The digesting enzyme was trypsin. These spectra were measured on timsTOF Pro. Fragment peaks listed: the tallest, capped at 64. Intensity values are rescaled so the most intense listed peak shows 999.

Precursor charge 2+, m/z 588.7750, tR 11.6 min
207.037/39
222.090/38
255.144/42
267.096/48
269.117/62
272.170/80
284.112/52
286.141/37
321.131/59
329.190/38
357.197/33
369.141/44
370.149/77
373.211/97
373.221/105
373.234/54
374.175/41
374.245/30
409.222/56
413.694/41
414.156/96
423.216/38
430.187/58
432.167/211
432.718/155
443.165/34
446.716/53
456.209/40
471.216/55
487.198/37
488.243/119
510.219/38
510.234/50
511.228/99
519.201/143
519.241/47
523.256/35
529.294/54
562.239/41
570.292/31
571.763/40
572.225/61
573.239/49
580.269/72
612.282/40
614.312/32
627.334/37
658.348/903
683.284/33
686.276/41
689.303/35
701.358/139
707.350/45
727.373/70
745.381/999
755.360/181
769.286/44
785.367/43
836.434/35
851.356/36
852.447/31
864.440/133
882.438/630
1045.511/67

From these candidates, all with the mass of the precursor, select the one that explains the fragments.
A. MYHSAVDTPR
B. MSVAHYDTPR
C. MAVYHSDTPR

Choice A, MYHSAVDTPR. b and y ions with a match: 11 for A, 6 for B and 6 for C.

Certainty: 0.99
Explained peaks:
255.14	y2-NH3
272.17	y2
286.14	int AVD
373.22	y3
414.16	b3-H2O
432.17	b3
432.72	y8-H2O++
471.22	y4-NH3
488.24	y4
519.20	b4
523.26	y9++
570.29	y5-NH3
572.23	b5-H2O
658.35	y6
689.30	b6
727.37	y7-H2O
745.38	y7
882.44	y8
1045.51	y9